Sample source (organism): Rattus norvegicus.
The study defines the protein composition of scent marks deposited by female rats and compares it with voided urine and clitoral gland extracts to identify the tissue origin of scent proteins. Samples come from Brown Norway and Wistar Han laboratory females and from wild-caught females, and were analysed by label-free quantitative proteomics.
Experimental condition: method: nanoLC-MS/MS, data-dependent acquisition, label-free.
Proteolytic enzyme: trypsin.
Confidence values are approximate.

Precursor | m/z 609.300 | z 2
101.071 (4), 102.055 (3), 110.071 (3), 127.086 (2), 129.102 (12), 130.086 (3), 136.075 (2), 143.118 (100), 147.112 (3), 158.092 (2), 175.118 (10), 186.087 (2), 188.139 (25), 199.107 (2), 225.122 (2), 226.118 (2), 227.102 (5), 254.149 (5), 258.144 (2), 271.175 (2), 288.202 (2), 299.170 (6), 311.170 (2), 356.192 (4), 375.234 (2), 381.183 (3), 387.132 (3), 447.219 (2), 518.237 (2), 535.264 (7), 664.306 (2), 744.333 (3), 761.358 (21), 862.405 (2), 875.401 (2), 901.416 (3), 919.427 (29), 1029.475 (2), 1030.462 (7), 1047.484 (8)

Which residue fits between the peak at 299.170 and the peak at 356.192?
The observed gap, 57.022, agrees with the residue mass of glycine (G), 57.021.

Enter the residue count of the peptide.
10 residues.

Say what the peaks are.
| m/z | ion |
|---|---|
| 101.07 | imm(Q) |
| 102.06 | imm(E) |
| 143.12 | a1 |
| 158.09 | y1-NH3 |
| 175.12 | y1 |
| 186.09 | internal-QG |
| 199.11 | internal-TP |
| 227.10 | internal-PE |
| 271.18 | a2 |
| 288.20 | y2 |
| 299.17 | b2 |
| 356.19 | b3 |
| 375.23 | y3 |
| 381.18 | y6++ |
| 387.13 | internal-PEC[Carbamidomethyl] |
| 518.24 | y4-NH3 |
| 535.26 | y4 |
| 664.31 | y5 |
| 744.33 | y6-NH3 |
| 761.36 | y6 |
| 862.41 | y7 |
| 901.42 | y8-H2O |
| 919.43 | y8 |
| 1029.48 | y9-H2O |
| 1030.46 | y9-NH3 |
| 1047.48 | y9 |

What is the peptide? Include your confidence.
[Carbamidomethyl]-LQGTPEC[Carbamidomethyl]SLR
Conf.: good